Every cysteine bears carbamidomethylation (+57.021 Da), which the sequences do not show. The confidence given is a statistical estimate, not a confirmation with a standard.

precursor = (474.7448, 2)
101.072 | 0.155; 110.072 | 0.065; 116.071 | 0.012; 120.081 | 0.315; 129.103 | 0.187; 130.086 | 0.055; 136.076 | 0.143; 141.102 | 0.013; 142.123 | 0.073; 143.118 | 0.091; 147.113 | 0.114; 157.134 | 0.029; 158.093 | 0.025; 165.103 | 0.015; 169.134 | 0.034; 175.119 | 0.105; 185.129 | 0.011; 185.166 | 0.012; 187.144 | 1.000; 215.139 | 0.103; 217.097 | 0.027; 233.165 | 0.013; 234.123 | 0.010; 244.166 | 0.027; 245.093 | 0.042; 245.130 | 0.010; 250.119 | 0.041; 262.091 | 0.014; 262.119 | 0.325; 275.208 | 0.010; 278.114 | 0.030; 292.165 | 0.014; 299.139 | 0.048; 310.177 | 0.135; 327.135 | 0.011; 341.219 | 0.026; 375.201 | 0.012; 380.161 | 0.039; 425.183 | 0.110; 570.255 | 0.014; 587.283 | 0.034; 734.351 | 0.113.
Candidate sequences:
  TIFNYYK, 0.95
PTMs: none
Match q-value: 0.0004
Protein match: Transaldolase (NCU02136, Q7SE40)
Protein's organism: Neurospora crassa
Measured neutral mass: 947.475 Da
Order taken from the database: T1-I2, N4-Y5
Fragment assignments:
ion	m/z
F immonium	120.081
y1-H2O	129.103
y1-NH3	130.086
Y immonium	136.076
y1	147.113
a2	187.144
b2	215.139
FN-CO internal	234.123
NY-CO internal	250.119
FN internal	262.119
NY internal	278.114
y2-H2O	292.165
YY-CO internal	299.139
y2	310.177
YY internal	327.135
IFN internal	375.201
FNY internal	425.183
y4-NH3	570.255
y4	587.283
y5	734.351

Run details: Source species: Neurospora crassa. Protein cleavage by trypsin. Instrument of acquisition: Q Exactive.